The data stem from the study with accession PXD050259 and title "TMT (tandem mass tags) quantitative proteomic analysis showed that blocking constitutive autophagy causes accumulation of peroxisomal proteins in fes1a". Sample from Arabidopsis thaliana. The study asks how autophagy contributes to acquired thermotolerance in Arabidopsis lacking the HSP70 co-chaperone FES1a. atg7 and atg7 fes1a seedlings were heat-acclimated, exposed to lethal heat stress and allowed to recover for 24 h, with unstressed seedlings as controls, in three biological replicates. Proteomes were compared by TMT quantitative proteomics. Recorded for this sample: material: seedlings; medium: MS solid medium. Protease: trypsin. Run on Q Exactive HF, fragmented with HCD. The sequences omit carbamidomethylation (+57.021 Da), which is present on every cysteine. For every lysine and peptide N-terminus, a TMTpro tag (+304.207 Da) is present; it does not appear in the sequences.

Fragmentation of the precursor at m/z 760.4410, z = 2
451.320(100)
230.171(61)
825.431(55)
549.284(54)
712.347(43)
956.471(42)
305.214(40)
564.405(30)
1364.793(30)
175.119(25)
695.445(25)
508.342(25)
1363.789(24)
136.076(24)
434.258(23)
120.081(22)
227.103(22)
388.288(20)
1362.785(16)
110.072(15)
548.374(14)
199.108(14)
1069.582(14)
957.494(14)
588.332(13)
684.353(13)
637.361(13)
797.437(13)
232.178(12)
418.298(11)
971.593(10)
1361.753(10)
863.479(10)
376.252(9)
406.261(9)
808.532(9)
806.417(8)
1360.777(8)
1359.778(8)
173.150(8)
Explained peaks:
136.08 Imm-Y
305.21 whole tag
406.26 a1
434.26 b1
451.32 y1
549.28 b2
564.41 y2
684.35 a3
695.45 y3
712.35 b3
797.44 a4
808.53 y4
825.43 b4
956.47 b5
971.59 y5
Peptide candidates:
1. EDYLMIK (confidence 99%)
Mass error: +4.0 ppm
Intensity explained: 54%
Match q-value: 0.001
Measured neutral mass: 1518.867 Da